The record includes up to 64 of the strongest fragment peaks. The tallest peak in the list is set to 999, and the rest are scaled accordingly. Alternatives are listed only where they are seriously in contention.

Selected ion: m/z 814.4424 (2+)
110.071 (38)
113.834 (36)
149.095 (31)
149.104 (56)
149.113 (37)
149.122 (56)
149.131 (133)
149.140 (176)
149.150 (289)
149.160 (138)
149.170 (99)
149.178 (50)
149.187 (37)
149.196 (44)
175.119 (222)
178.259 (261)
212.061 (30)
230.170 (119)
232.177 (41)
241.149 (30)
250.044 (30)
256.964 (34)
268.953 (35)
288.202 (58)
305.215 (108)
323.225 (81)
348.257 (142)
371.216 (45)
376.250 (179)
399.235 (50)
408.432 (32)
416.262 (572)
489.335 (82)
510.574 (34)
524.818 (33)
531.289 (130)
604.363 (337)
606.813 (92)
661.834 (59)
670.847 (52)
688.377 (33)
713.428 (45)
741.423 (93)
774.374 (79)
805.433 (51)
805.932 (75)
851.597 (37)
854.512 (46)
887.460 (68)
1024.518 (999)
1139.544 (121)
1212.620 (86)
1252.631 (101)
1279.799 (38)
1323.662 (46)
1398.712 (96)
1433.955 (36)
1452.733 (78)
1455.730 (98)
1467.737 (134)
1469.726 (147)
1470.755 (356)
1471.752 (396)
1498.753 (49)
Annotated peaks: 175.119 [y1], 288.202 [y2], 416.262 [y3], 531.289 [y4], 774.374 [y6], 887.460 [y7], 1024.518 [y8], 1139.544 [y9], 1252.631 [y10], 376.250 [b1], 489.335 [b2], 604.363 [b3], 741.423 [b4], 854.512 [b5], 1212.620 [b8], 606.813 [b8^2], 670.847 [b9^2], 399.235 [y3-NH3], 1323.662 [b9-NH3], 661.834 [b9-H2O^2], 348.257 [a1], 713.428 [a4], 805.433 [precursor-H2O^2], 805.932 [precursor-NH3^2], 110.071 [Imm-H], 305.215 [whole tag]
Peptide call: [TMTpro]-AIDHLNEDQLR
Chance of being right: 99%
Other possibilities: none found
PTMs: a TMTpro tag on the N-terminus; Formula: C63[13C]7H115N19[15N]2O23; Monoisotopic mass: 1626.8650 Da; Precursor error: +3.2 ppm; Share of listed intensity explained: 53%; Protein match: Troponin T, cardiac muscle (Tnnt2, P50752); Taxon: Mus musculus; Peptide ends: one end was not made by the enzyme

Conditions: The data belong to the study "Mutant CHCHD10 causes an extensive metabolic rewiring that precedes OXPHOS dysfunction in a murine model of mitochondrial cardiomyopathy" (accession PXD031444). This sample is of Mus musculus origin. Sample conditions: material: heart. Digestion enzyme: trypsin. Instrument: Orbitrap Fusion Lumos, HCD.